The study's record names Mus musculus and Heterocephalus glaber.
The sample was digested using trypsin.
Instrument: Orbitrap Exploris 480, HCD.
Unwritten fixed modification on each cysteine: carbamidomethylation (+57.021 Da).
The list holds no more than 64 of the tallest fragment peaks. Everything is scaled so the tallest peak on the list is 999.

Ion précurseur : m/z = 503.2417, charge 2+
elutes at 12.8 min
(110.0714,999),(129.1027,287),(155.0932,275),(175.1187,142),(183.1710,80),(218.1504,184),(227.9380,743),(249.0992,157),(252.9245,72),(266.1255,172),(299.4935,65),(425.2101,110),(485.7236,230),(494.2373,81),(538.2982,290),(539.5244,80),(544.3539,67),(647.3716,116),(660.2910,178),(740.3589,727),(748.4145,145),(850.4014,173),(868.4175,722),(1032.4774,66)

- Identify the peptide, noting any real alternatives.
  1. HQSDISYR | 0.99

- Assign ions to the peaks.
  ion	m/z
H immonium	110.07
y6	740.36
y7	868.42
y4	538.30
y7-H2O	850.40
b2	266.13
b2-NH3	249.10
y1	175.12
y3	425.21
precursor-H2O++	494.24

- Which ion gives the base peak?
  The signal at m/z 110.0714 is annotated H immonium: the immonium ion of histidine.

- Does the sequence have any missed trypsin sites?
  No site was missed.